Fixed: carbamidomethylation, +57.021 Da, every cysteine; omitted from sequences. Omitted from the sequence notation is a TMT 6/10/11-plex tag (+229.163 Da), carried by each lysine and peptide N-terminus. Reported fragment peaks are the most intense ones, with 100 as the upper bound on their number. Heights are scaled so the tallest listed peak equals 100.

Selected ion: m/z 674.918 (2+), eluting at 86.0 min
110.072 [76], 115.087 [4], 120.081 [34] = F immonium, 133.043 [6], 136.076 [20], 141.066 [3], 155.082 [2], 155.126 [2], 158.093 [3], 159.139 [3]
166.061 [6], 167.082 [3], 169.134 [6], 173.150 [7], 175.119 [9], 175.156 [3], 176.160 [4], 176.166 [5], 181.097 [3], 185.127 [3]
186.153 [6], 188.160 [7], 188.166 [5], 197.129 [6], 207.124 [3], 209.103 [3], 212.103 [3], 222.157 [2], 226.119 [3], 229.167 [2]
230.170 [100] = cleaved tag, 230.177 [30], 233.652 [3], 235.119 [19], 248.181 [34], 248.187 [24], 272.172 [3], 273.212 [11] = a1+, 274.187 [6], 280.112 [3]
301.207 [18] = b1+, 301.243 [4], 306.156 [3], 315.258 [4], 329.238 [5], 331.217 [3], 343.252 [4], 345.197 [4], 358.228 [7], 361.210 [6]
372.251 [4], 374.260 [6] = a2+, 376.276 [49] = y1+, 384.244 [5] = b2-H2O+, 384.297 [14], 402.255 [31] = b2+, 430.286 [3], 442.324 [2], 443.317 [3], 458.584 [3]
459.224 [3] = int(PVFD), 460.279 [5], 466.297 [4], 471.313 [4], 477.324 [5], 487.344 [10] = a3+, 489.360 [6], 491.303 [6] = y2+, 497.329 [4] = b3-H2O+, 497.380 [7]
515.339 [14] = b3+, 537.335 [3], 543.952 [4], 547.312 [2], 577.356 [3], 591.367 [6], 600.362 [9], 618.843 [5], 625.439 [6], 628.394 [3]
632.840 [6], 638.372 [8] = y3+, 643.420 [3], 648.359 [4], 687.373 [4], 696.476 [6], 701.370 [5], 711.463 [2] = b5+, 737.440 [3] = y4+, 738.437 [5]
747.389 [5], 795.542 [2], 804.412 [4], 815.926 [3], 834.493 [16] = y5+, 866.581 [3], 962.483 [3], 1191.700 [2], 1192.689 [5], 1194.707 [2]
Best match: ATLPVFDK (confidence 0.99)
Chemical formula: C58[13C]8H107N11[15N]2O16 | Monoisotopic mass: 1347.8168 Da | Share of listed intensity explained: 37% | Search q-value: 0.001 | Measured neutral mass: 1347.821 Da | Order not fixed by the main ion series: none

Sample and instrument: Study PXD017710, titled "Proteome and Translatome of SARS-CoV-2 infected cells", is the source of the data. Sample from Homo sapiens. The protein sample was treated with trypsin for digestion. Spectra were recorded on Q Exactive HF using HCD fragmentation.